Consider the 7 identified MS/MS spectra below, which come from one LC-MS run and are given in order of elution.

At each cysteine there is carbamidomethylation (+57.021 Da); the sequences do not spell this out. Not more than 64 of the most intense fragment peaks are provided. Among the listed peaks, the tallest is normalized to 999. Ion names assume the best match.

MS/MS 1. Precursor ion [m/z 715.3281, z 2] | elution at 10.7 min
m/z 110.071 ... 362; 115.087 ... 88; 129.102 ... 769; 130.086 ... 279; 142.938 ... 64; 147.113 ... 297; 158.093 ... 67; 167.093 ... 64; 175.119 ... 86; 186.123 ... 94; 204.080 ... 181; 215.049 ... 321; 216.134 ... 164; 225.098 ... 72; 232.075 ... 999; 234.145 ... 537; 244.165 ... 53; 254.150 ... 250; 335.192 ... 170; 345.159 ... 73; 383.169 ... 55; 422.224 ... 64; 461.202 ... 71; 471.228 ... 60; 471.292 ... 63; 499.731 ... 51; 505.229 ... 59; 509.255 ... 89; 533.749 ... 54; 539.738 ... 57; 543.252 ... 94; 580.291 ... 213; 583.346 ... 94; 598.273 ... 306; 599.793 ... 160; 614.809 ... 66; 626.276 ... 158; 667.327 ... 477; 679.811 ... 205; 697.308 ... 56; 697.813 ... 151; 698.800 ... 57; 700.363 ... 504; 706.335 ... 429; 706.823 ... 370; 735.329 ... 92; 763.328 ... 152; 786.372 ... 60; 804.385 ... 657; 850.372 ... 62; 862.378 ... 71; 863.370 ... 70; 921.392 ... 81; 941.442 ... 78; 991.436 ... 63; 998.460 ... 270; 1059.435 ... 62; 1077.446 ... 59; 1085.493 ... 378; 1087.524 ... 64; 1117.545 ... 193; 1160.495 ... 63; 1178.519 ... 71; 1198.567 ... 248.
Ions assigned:
147.11  y_1 +K
234.15  y_2 +S
335.19  y_3 +T
422.22  y_4 +S
509.26  y_5 +S
580.29  y_6 +A
667.33  y_7 +S
804.39  y_8 +H
941.44  y_9 +H
471.23  y_9^2
998.46  y_10 +G
499.73  y_10^2
1085.49  y_11 +S
543.25  y_11^2
1198.57  y_12 +L
599.79  y_12^2
679.81  y_13^2 +C
232.08  b_2 +AC
345.16  b_3 +L
626.28  b_6 +SGH
763.33  b_7 +H
850.37  b_8 +S
921.39  b_9 +A
461.20  b_9^2
129.10  y_1-H2O
130.09  y_1-NH3
216.13  y_2-H2O
786.37  y_8-H2O
1077.45  b_11-H2O
204.08  a_2
598.27  a_6
706.82  p-NH3^2
225.10  int HS
383.17  int HSAS
110.07  imm(H)
Possible identities:
#1 ACLSGHHSASSTSK [0.99]
Formula: C56H92N20O22S | Protein: Ataxin-7-like protein 1 (ATXN7L1, Q9ULK2) | Precursor neutral mass: 1428.642 Da

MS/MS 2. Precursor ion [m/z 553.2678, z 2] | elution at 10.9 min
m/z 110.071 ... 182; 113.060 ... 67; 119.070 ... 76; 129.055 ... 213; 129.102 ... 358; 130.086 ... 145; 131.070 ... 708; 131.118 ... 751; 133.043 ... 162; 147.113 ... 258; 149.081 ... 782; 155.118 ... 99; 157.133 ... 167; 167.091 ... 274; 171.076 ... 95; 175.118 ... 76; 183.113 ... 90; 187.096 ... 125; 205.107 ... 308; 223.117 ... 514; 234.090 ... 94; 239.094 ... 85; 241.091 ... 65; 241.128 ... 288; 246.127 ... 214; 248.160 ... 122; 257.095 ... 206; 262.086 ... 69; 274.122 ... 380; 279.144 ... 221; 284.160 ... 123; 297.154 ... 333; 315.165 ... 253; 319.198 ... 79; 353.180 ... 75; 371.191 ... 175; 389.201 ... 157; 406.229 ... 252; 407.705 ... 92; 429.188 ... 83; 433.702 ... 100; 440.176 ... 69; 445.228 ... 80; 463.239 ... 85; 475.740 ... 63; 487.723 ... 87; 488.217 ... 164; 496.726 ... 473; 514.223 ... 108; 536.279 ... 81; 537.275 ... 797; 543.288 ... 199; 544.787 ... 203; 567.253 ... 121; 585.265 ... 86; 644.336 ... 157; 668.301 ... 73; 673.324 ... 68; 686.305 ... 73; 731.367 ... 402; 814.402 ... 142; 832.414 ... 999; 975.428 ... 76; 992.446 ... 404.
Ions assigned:
147.11  y_1 +K
248.16  y_2 +T
319.20  y_3 +A
406.23  y_4 +S
543.29  y_5 +H
644.34  y_6 +T
731.37  y_7 +S
832.41  y_8 +T
992.45  y_9 +C
496.73  y_9^2
274.12  b_2 +IC
129.10  y_1-H2O
130.09  y_1-NH3
389.20  y_4-NH3
814.40  y_8-H2O
407.71  y_8-H2O^2
975.43  y_9-NH3
487.72  y_9-H2O^2
488.22  y_9-NH3^2
246.13  a_2
110.07  imm(H)
133.04  imm(C(cam))
Possible identities:
#1 ICTSTHSATK [0.99]
Formula: C44H76N14O17S | Protein: C-Jun-amino-terminal kinase-interacting protein 4 (SPAG9, O60271) | Precursor neutral mass: 1104.521 Da

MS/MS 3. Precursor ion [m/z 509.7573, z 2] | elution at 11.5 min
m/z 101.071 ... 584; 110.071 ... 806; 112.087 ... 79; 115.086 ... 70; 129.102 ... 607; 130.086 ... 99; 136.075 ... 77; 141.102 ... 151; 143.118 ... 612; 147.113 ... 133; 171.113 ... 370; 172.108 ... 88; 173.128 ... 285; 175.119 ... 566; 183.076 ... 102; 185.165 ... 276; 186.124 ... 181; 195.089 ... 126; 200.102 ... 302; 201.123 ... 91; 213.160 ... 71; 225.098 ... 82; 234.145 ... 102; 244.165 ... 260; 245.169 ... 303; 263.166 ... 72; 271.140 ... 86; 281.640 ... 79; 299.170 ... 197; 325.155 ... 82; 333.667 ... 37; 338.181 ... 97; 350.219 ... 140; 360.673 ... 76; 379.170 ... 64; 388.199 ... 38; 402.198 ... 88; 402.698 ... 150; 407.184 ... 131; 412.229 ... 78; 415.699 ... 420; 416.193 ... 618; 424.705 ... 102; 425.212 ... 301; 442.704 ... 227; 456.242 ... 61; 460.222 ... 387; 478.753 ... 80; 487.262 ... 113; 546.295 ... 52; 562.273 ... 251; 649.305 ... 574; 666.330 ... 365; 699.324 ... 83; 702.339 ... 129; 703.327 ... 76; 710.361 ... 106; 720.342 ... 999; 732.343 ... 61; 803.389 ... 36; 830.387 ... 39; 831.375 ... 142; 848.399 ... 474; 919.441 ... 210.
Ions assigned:
175.12  y_1 +R
338.18  y_2 +Y
425.21  y_3 +S
562.27  y_4 +H
281.64  y_4^2
649.31  y_5 +S
325.16  y_5^2
720.34  y_6 +A
360.67  y_6^2
848.40  y_7 +Q
424.71  y_7^2
919.44  y_8 +A
460.22  y_8^2
171.11  b_2 +VA
299.17  b_3 +Q
830.39  y_7-H2O
831.38  y_7-NH3
415.70  y_7-H2O^2
416.19  y_7-NH3^2
143.12  a_2
172.11  int AQ-CO
200.10  int AQ
225.10  int SH
271.14  int AQA
101.07  imm(Q)
110.07  imm(H)
112.09  imm(R-NH3)
136.08  imm(Y)
Possible identities:
#1 VAQASHSYR [0.99]
Formula: C43H67N15O14 | Protein: Protein SCO2 homolog, mitochondrial (SCO2, O43819) | Precursor neutral mass: 1017.500 Da

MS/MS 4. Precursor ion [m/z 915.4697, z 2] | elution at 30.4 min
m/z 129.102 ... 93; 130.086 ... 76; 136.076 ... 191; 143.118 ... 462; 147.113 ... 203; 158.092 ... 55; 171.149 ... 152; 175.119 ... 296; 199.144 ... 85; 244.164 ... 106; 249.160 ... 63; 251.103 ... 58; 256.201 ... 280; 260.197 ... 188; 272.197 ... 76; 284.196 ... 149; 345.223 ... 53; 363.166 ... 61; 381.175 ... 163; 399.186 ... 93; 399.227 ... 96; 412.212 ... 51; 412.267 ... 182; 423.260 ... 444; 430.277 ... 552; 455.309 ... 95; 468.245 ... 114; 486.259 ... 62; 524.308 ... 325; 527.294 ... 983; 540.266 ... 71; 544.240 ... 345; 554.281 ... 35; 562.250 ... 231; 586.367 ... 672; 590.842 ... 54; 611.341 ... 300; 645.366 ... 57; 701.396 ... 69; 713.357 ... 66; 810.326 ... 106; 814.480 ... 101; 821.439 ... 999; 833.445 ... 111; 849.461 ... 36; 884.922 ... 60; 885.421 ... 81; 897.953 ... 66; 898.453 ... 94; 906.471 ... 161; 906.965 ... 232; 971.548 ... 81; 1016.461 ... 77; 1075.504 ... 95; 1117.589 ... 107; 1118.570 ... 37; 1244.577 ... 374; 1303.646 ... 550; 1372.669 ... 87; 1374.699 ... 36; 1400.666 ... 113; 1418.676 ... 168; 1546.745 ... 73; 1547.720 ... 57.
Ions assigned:
175.12  y_1 +R
345.22  y_3 +GI
586.37  y_5 +LQ
701.40  y_6 +D
814.48  y_7 +L
1117.59  y_10 +SSE
1303.65  y_12 +GE
1418.68  y_13 +N(+0.98)
199.14  b_2 +VV
412.27  b_4 +GR
527.29  b_5 +N(+0.98)
713.36  b_7 +GE
1016.46  b_10 +SSE
1244.58  b_12 +LD
158.09  y_1-NH3
1400.67  y_13-H2O
171.15  a_2
906.47  p-H2O^2
906.97  p-NH3^2
Possible identities:
#1 VVGRN(+0.98)GESSELDLQGIR [0.99]
Formula: C75H128N24O29 | Protein: Protein canopy homolog 2 (CNPY2, Q9Y2B0) | Precursor neutral mass: 1828.925 Da

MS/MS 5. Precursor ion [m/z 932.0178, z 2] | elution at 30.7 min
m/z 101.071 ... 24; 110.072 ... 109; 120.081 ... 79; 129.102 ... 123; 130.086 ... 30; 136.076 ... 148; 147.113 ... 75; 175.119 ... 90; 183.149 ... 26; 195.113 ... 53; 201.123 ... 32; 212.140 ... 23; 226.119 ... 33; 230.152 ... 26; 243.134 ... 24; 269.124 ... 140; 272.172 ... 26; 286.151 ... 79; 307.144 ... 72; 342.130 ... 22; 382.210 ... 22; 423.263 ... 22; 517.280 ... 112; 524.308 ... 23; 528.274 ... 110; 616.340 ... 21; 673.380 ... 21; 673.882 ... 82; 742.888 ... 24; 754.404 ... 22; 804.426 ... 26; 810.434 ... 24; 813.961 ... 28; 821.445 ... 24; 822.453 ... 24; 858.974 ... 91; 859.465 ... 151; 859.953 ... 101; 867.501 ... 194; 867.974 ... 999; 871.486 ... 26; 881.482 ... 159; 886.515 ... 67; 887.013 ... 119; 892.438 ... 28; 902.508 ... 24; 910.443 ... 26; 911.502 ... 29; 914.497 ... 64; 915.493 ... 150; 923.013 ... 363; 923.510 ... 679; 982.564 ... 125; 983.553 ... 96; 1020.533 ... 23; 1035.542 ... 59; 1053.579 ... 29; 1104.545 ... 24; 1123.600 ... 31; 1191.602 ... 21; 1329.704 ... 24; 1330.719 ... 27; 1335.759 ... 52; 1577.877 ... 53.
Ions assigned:
147.11  y_1 +K
307.14  y_2 +C
517.28  y_4 +PI
673.38  y_5 +R
810.43  y_6 +H
881.48  y_7 +A
1123.60  y_9 +LE
1335.76  y_11 +LV
1577.88  y_13 +LE
867.50  y_14^2 +R
286.15  b_2 +ER
528.27  b_4 +LE
982.56  b_8
1053.58  b_9 +A
673.88  b_11^2 +HR
858.97  b_14^2 +PIC
129.10  y_1-H2O
130.09  y_1-NH3
269.12  b_2-NH3
382.21  b_3-NH3
1329.70  b_11-NH3
923.01  p-H2O^2
923.51  p-NH3^2
243.13  int LE
110.07  imm(H)
1330.72  b_11-NH3 13C
Possible identities:
#1 ERLELVLEAHRPICK [0.99]
Formula: C81H139N25O23S | Protein: Fos-related antigen 1 (FOSL1, P15407) | Precursor neutral mass: 1862.021 Da

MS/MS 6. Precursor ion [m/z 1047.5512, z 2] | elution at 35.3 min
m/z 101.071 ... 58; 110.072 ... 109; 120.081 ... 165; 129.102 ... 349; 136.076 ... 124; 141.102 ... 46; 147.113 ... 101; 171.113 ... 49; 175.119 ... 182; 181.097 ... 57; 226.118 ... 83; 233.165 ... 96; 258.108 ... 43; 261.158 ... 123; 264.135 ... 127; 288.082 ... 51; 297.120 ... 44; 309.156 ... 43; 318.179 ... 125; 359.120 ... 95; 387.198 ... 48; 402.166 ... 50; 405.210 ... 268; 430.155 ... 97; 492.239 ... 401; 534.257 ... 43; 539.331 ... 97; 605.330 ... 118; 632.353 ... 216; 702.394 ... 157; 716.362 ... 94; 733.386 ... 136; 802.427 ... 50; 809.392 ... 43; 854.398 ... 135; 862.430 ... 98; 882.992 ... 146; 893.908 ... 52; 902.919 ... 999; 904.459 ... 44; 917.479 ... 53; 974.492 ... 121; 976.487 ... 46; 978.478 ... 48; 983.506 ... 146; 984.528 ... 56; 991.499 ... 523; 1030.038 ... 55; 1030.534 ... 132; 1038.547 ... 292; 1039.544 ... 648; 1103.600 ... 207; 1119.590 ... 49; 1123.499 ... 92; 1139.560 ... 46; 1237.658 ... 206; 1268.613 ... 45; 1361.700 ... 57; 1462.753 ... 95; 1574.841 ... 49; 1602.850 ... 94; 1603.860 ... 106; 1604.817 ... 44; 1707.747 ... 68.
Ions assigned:
147.11  y_1 +K
318.18  y_3 +GN
405.21  y_4 +S
492.24  y_5 +S
605.33  y_6 +L
733.39  y_7 +Q
862.43  y_8 +E
1103.60  y_10 +KL
1462.75  y_13 +PFD
261.16  b_2 +IF
632.35  b_5 +SQR
991.50  b_8 +PFD
1119.59  b_9 +K
1361.70  b_11 +LE
1602.85  b_13 +QL
917.48  b_16^2 +SSG
974.49  b_17^2 +N
129.10  y_1-H2O
387.20  y_4-H2O
716.36  y_7-NH3
233.17  a_2
1038.55  p-H2O^2
258.11  int EQ
101.07  imm(Q)
120.08  imm(F)
1603.86  b_13 13C
Possible identities:
#1 IFSQRPFDKLEQLSSGNK [0.99]
Formula: C93H148N26O29 | Protein: CCAAT/enhancer-binding protein zeta (CEBPZ, Q03701) | Precursor neutral mass: 2093.088 Da

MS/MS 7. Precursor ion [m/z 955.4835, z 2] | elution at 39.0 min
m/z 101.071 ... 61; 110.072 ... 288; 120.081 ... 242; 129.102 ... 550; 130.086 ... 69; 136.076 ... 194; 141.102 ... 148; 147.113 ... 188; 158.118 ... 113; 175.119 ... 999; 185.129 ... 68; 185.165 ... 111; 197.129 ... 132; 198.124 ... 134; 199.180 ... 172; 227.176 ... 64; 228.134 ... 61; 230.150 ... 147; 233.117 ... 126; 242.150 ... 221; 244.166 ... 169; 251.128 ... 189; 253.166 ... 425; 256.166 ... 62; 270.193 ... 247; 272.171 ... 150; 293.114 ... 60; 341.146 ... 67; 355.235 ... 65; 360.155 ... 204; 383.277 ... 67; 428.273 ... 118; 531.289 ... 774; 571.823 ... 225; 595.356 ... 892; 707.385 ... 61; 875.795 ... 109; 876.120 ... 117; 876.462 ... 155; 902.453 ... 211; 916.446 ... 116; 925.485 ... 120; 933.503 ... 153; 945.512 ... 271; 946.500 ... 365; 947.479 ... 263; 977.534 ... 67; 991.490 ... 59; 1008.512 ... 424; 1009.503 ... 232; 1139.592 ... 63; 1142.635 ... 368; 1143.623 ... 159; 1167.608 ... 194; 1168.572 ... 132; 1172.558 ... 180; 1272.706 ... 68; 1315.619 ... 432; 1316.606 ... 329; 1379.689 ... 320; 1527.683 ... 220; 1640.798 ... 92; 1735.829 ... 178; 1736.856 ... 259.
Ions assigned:
175.12  y_1 +R
531.29  y_4 +QID
1008.51  y_9
1315.62  y_11 +FC
1527.68  y_13 +PD
1640.80  y_14 +I
270.19  b_2 +LR
383.28  b_3 +I
595.36  b_5 +PD
902.45  b_7 +FC
1167.61  b_10 +PPA
1379.69  b_12 +PD
1735.83  b_15 +QID
991.49  y_9-NH3
253.17  b_2-NH3
242.15  int QI
341.15  int PDQ
360.16  int PDF
101.07  imm(Q)
120.08  imm(F)
Possible identities:
#1 LRIPDFCPPAPDQIDR [0.90]
Formula: C84H132N24O25S | Protein: Dual specificity protein phosphatase 23 (DUSP23, Q9BVJ7) | Precursor neutral mass: 1908.952 Da

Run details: Taxonomy: Homo sapiens. Recorded for this sample: run type: fraction series; strain: MHCC97H; material: cells; health: hepatocellular carcinoma; method: Q Exactive, data-dependent LC-MS/MS. The fragmentation method was HCD.